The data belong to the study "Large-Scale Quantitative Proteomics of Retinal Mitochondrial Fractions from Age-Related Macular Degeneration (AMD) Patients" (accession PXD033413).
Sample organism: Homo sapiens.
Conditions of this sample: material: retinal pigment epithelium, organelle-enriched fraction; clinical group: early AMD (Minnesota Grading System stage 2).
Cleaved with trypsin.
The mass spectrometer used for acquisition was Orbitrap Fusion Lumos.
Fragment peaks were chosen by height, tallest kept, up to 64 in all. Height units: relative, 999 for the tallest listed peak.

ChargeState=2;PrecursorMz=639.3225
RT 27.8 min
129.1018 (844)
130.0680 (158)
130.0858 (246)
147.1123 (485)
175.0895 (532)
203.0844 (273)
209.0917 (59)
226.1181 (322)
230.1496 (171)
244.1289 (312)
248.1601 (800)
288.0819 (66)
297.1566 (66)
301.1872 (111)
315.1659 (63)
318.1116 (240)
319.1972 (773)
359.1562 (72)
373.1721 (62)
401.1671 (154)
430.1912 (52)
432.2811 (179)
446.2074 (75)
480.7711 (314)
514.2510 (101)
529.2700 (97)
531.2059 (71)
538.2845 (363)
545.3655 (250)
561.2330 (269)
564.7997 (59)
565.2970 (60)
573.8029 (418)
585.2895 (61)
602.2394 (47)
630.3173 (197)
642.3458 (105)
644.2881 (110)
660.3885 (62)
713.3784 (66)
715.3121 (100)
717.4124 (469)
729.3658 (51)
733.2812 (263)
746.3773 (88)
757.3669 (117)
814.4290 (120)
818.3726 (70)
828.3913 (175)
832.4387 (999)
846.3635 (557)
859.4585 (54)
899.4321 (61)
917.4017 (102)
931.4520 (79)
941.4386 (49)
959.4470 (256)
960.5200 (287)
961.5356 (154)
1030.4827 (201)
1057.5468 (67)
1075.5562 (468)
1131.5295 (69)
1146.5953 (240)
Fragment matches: [(129.1018, "y1-H2O"), (130.0858, "y1-NH3"), (147.1123, "y1"), (175.0895, "a2"), (203.0844, "b2"), (230.1496, "y2-H2O"), (244.1289, "internal-DK"), (248.1601, "y2"), (288.0819, "internal-DGD"), (301.1872, "y3-H2O"), (315.1659, "internal-ADK"), (318.1116, "b3"), (319.1972, "y3"), (359.1562, "internal-DKD"), (401.1671, "internal-DGDL"), (430.1912, "internal-ADKD"), (432.2811, "y4"), (446.2074, "b4"), (480.7711, "y9 2+"), (538.2845, "y10 2+"), (545.3655, "y5"), (561.2330, "b5"), (564.7997, "y11-H2O 2+"), (565.2970, "y11-H2O 2+ 13C"), (573.8029, "y11 2+"), (630.3173, "p-H2O 2+"), (660.3885, "y6"), (717.4124, "y7"), (733.2812, "b7"), (814.4290, "y8-H2O"), (818.3726, "a8"), (832.4387, "y8"), (846.3635, "b8"), (931.4520, "a9"), (941.4386, "b9-H2O"), (959.4470, "b9"), (1030.4827, "b10"), (1057.5468, "y10-H2O"), (1075.5562, "y10"), (1131.5295, "b11"), (1146.5953, "y11")]
Putative peptide: MADKDGDLIATK
Reliability: 99%
Mods: none
Calculated mass: 1276.6333 Da
Precursor error: -2.2 ppm
Backbone bonds with an ion: 11 of 11
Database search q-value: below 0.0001
Protein: Calumenin (CALU, O43852)
Species: Homo sapiens
Measured neutral mass: 1276.630 Da
Residues the ladder does not order: none